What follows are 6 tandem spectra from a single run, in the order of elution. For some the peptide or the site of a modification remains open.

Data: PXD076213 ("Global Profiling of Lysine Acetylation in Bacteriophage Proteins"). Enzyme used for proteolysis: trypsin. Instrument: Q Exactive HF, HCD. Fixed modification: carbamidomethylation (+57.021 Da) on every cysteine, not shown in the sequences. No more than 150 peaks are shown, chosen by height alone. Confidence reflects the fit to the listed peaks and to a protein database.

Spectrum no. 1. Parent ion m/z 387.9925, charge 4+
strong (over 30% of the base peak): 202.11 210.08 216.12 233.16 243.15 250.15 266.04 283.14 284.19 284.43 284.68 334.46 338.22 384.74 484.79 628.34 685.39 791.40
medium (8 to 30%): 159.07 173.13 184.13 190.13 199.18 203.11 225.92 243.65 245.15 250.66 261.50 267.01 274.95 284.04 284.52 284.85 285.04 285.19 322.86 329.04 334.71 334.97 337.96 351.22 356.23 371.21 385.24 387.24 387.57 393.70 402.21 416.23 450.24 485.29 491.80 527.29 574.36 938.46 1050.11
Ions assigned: nothing assigned
Proposed sequence: unassigned

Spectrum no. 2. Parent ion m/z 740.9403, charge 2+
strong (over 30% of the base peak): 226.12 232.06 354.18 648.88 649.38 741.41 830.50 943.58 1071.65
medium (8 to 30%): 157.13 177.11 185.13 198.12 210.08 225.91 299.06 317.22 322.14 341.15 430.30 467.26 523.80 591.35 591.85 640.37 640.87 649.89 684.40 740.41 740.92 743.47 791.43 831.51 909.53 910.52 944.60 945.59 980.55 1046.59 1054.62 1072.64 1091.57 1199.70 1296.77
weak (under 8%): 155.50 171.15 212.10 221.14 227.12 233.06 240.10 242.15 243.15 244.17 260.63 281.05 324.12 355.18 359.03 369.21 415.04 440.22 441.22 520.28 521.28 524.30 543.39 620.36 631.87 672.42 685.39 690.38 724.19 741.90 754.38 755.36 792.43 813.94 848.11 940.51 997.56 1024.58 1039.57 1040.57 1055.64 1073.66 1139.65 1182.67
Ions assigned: y10 = 1071.65 | y11 +Q = 1199.70 | y12 +P = 1296.77 | y12++ = 648.88 | b2 +AL = 185.13 | b5 +PQG = 467.26 | b10 = 1024.58 | y10-NH3 = 1054.62 | y11-NH3 = 1182.67 | y12-NH3++ = 640.37 | a2 = 157.13 | y12-NH3++ M+1 = 640.87 | y12++ M+1 = 649.38 | y12++ M+2 = 649.89
Proposed sequence: ALPQGMVAKKPNVK - 0.30

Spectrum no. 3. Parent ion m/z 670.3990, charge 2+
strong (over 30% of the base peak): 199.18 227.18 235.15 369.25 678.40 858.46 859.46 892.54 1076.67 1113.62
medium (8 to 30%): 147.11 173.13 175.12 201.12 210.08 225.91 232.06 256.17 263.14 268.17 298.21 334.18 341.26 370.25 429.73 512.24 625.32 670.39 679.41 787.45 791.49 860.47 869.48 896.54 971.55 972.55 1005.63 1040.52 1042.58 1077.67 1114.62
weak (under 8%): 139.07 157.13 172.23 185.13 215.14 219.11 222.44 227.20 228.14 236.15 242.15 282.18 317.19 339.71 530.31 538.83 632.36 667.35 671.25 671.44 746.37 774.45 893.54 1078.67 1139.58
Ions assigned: y1 +K = 147.11 | y6 = 632.36 | y8 +PE = 858.46 | y8++ = 429.73 | y9 +L = 971.55 | y10 +A = 1042.58 | y11 +A = 1113.62 | b2 +IL = 227.18 | b3 +A = 298.21 | b4 +A = 369.25 | a2 = 199.18 | a4 = 341.26 | internal LAA = 256.17 | internal ALP = 282.18 | internal PEVAD = 512.24 | internal PEVADI = 625.32 | b4 M+1 = 370.25 | y8 M+1 = 859.46 | y8 M+2 = 860.47 | y9 M+1 = 972.55 | y11 M+1 = 1114.62
Proposed sequence: ILAALPEVADISK - 0.90
Mods: none
Share of listed intensity explained: 46%

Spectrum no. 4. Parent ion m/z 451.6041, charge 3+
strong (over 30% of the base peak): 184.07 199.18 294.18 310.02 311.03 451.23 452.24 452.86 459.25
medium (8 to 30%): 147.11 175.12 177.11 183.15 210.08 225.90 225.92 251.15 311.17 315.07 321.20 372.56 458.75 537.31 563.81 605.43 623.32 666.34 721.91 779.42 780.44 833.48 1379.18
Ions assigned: y1 +K = 147.11 | y2 +F = 294.18 | y6 = 666.34 | y8++ +HL = 458.75 | y10++ +PI = 563.81 | a2 = 199.18 | y8++ M+1 = 459.25
Proposed sequence: LLPIHLSGLDFK - 0.98
Mods: none
Share of listed intensity explained: 24%

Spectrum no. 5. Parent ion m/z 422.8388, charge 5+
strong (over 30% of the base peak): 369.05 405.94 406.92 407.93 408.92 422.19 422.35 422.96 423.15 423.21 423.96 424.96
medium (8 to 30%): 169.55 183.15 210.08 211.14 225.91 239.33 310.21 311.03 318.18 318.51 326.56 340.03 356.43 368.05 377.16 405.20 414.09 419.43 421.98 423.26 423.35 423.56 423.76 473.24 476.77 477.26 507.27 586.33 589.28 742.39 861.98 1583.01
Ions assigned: nothing assigned
Proposed sequence: no confident match

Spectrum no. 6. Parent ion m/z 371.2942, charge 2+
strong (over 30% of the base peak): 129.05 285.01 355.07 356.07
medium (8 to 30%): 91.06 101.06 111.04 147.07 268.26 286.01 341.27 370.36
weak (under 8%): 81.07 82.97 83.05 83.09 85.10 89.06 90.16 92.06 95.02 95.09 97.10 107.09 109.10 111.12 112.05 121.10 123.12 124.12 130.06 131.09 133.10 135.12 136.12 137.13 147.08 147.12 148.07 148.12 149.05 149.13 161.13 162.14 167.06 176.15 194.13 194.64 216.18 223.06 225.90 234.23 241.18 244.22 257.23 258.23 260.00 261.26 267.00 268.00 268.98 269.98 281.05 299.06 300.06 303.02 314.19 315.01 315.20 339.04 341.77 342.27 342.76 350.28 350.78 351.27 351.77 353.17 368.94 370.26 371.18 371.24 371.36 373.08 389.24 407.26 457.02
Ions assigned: nothing assigned
Proposed sequence: unknown